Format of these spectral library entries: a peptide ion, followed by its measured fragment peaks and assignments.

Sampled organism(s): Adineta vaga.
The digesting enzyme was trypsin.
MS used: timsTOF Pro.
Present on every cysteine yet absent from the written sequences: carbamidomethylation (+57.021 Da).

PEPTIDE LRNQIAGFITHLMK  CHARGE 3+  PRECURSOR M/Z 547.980
productMz 267.11 | intensity 88; productMz 320.68 | intensity 100; productMz 352.20 | intensity 170 | ann int. ITH; productMz 363.20 | intensity 89 | ann y6-NH3++; productMz 364.18 | intensity 102
productMz 401.26 | intensity 303; productMz 484.30 | intensity 345 | ann a4+; productMz 495.27 | intensity 199 | ann b4-NH3+; productMz 512.30 | intensity 999 | ann b4+; productMz 528.29 | intensity 247 | ann y4+
productMz 556.29 | intensity 103; productMz 596.32 | intensity 152; productMz 597.38 | intensity 175 | ann a5+; productMz 598.33 | intensity 111; productMz 609.31 | intensity 94
productMz 612.36 | intensity 151; productMz 625.38 | intensity 445 | ann b5+; productMz 627.32 | intensity 180; productMz 627.38 | intensity 196; productMz 629.35 | intensity 551 | ann y5+
productMz 668.42 | intensity 97 | ann a6+; productMz 669.43 | intensity 145; productMz 670.37 | intensity 307; productMz 696.42 | intensity 176 | ann b6+; productMz 709.42 | intensity 89
productMz 725.44 | intensity 216 | ann a7+; productMz 741.40 | intensity 154; productMz 741.48 | intensity 147; productMz 742.43 | intensity 310 | ann y6+; productMz 753.44 | intensity 295 | ann b7+
productMz 754.45 | intensity 97; productMz 761.42 | intensity 129; productMz 869.52 | intensity 114; productMz 870.53 | intensity 134; productMz 871.53 | intensity 226
productMz 881.50 | intensity 193; productMz 889.50 | intensity 265 | ann y7+; productMz 901.51 | intensity 161; productMz 946.51 | intensity 441 | ann y8+; productMz 1017.55 | intensity 225 | ann y9+
Match probability: 99%

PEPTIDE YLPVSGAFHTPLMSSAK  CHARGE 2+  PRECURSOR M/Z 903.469
productMz 249.16 | intensity 33 | ann a2+; productMz 277.16 | intensity 30 | ann b2+; productMz 341.18 | intensity 31 | ann int. PVSG; productMz 355.23 | intensity 61; productMz 374.21 | intensity 64 | ann b3+
productMz 392.22 | intensity 44 | ann y4+; productMz 468.32 | intensity 37; productMz 473.28 | intensity 32 | ann b4+; productMz 523.25 | intensity 47 | ann y5+; productMz 542.30 | intensity 27 | ann b5-H2O+
productMz 555.35 | intensity 39; productMz 580.81 | intensity 24; productMz 614.82 | intensity 33 | ann y12-H2O++; productMz 617.33 | intensity 56 | ann b6+; productMz 623.81 | intensity 27 | ann y12++
productMz 667.33 | intensity 92 | ann y13++; productMz 688.37 | intensity 47 | ann b7+; productMz 733.39 | intensity 139 | ann y7+; productMz 756.39 | intensity 69 | ann y15-H2O++; productMz 765.40 | intensity 999 | ann y15++
productMz 797.40 | intensity 45; productMz 821.94 | intensity 39 | ann y16++; productMz 822.94 | intensity 47; productMz 834.44 | intensity 82 | ann y8+; productMz 835.43 | intensity 39 | ann b8+
productMz 836.44 | intensity 39; productMz 864.38 | intensity 78; productMz 894.97 | intensity 31; productMz 963.45 | intensity 44; productMz 971.50 | intensity 80 | ann y9+
productMz 972.48 | intensity 44 | ann b9+; productMz 973.50 | intensity 51; productMz 1073.55 | intensity 30 | ann b10+; productMz 1091.51 | intensity 44; productMz 1119.57 | intensity 25
productMz 1254.56 | intensity 27; productMz 1335.67 | intensity 32; productMz 1341.60 | intensity 31; productMz 1342.60 | intensity 38; productMz 1529.79 | intensity 30 | ann y15+
Match probability: 99%

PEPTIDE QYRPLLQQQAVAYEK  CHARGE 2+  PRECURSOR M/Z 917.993
productMz 311.09 | intensity 141; productMz 439.22 | intensity 558 | ann y3+; productMz 448.23 | intensity 133 | ann b3+; productMz 498.24 | intensity 115; productMz 498.27 | intensity 144 | ann int. LQQQ
productMz 510.26 | intensity 512 | ann y4+; productMz 515.29 | intensity 140; productMz 522.80 | intensity 161; productMz 607.86 | intensity 127; productMz 609.33 | intensity 127 | ann y5+
productMz 613.84 | intensity 422 | ann b10++; productMz 625.84 | intensity 147; productMz 680.36 | intensity 116 | ann y6+; productMz 698.89 | intensity 344 | ann b12++; productMz 735.39 | intensity 125
productMz 744.40 | intensity 115; productMz 771.45 | intensity 308 | ann b6+; productMz 772.45 | intensity 311; productMz 780.92 | intensity 144; productMz 836.95 | intensity 133
productMz 845.44 | intensity 163; productMz 845.95 | intensity 192; productMz 865.42 | intensity 132; productMz 866.42 | intensity 192; productMz 882.06 | intensity 236
productMz 896.91 | intensity 127; productMz 899.52 | intensity 293 | ann b7+; productMz 903.41 | intensity 121; productMz 908.99 | intensity 634 | ann p-H2O++; productMz 909.35 | intensity 167
productMz 909.40 | intensity 147; productMz 909.44 | intensity 133; productMz 909.49 | intensity 999 | ann p-NH3++; productMz 919.77 | intensity 137; productMz 919.96 | intensity 675
productMz 922.33 | intensity 133; productMz 1027.53 | intensity 118; productMz 1226.66 | intensity 141 | ann b10+; productMz 1326.72 | intensity 168; productMz 1396.79 | intensity 168 | ann b12+
Match probability: 99%